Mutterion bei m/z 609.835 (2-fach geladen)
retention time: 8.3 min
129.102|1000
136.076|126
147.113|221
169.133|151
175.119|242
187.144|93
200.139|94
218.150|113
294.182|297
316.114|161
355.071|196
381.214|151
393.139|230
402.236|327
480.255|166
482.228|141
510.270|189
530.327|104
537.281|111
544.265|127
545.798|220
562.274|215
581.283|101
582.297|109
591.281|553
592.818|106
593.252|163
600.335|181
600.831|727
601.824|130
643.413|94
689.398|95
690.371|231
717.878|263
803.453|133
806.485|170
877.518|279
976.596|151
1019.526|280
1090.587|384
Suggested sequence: KASELKW[+15.9949]GQR
P(correct): 70%
Other possibilities: none in contention
Observed mass: 1217.655 Da
Peak assignments:
y1: 175.119
b2: 200.139
y6²⁺: 402.236
y8²⁺: 510.270
y9-NH3²⁺: 537.281
y4-H2O: 544.265
y4: 562.274
precursor-H2O²⁺: 600.831
y5: 690.371
y6: 803.453
y8: 1019.526

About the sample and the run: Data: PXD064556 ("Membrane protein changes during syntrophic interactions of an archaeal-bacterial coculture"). Organisms in this study: Nitratidesulfovibrio vulgaris str. Hildenborough and Methanococcus maripaludis S2. Sample conditions: treatment: monoculture; material: whole cells; medium: CCMA medium, anaerobic, 37 °C; time: stationary phase. The digestion used trypsin. Setup: Orbitrap Exploris 480, HCD.